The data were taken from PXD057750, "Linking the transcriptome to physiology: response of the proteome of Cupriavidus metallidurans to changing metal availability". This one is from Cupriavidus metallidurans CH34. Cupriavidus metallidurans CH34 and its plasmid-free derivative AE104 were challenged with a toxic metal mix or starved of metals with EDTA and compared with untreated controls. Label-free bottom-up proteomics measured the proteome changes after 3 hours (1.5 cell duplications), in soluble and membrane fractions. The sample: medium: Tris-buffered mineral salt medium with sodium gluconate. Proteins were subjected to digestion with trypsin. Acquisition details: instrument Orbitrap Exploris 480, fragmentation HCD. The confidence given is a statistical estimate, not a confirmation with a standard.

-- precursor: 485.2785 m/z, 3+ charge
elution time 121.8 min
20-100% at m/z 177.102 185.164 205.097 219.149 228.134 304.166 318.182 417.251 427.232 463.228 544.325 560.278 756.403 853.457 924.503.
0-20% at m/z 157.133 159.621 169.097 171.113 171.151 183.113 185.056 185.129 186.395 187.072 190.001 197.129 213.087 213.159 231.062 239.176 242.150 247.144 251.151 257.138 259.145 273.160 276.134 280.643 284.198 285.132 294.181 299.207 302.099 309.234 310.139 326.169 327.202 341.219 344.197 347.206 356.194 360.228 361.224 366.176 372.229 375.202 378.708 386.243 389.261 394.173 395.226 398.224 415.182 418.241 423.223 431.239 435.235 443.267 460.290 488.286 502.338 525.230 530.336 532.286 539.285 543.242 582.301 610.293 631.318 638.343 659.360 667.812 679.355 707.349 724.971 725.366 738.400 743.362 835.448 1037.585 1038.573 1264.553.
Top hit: LGFVIAPPDLHFK, very strong
Formula: C72H108N16O16; Theoretical neutral mass: 1452.8129 Da; Mass error: +0.5 ppm; Share of listed intensity explained: 50%; Bonds covered: 10 of 12; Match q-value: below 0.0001; Protein: Aminotransferase family protein (Rmet_2513, Q1LKD6); Taxon: Cupriavidus metallidurans; Neutral mass: 1452.814 Da; Stretches of unproven order: L1-G2, F12-K13
Annotated peaks: {"294.181": "y2", "431.239": "y3", "544.325": "y4", "659.360": "y5", "756.403": "y6", "378.708": "y6++", "853.457": "y7", "427.232": "y7++", "924.503": "y8", "1037.585": "y9", "171.113": "b2", "318.182": "b3", "417.251": "b4", "530.336": "b5", "738.400": "y6-H2O", "835.448": "y7-H2O", "502.338": "a5", "284.198": "internal-VIA", "304.166": "internal-GFV", "310.139": "internal-PPD", "326.169": "internal-PDL", "360.228": "internal-FVI", "366.176": "internal-DLH", "423.223": "internal-PPDL", "463.228": "internal-PDLH", "707.349": "internal-PPDLHF"}